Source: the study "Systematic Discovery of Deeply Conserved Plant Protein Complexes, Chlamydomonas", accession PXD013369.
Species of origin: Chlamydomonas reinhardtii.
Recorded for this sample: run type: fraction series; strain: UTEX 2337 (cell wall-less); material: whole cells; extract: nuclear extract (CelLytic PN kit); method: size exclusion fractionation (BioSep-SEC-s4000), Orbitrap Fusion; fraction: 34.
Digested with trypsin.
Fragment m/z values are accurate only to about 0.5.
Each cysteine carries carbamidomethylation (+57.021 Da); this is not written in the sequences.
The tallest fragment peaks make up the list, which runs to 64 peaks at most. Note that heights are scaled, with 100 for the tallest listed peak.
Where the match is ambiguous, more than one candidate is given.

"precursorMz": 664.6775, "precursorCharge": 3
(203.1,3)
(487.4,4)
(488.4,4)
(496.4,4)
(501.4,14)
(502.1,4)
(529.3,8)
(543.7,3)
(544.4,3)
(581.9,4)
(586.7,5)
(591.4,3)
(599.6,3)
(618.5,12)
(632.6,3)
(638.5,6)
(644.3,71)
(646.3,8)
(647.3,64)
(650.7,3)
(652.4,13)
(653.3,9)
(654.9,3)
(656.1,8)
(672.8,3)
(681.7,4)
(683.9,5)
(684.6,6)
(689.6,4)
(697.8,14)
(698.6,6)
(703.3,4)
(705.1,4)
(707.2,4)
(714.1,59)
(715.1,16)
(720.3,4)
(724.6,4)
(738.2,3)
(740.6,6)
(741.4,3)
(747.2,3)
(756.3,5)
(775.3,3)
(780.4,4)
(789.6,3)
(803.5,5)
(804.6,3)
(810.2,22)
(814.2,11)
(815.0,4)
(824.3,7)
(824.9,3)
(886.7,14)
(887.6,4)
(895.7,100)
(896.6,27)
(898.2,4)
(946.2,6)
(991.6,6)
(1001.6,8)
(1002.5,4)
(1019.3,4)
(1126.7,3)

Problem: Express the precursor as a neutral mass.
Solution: Applying (m/z − 1.00728) × 3 yields 1991.011 Da.

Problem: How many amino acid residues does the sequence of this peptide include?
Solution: Residue count: 17.

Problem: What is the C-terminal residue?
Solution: Lysine, written K.

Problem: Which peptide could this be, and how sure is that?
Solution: {"TTYFLHVEPTDTVLEVK": "very high"}

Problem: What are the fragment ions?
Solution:
* 895.7 = y15++
* 886.7 = y15-H2O++
* 501.4 = y9++
* 814.2 = y14++
* 1001.6 = y9
* 946.2 = y16++
* 740.6 = y13++
* 991.6 = b8
* 683.9 = y12++
* 803.5 = y7
* 496.4 = b8++
* 1002.5 = y9 M+1
* 203.1 = b2

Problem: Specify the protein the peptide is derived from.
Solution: Ubiquitin-like domain-containing protein (CHLRE_12g554750v5, A0A2K3D5V9), residues 12 to 28.

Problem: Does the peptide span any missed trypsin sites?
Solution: The peptide contains none.

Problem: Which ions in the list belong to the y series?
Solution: y7, y9, y12, y13, y14, y15 and y16.

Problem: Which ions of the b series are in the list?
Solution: b2 and b8.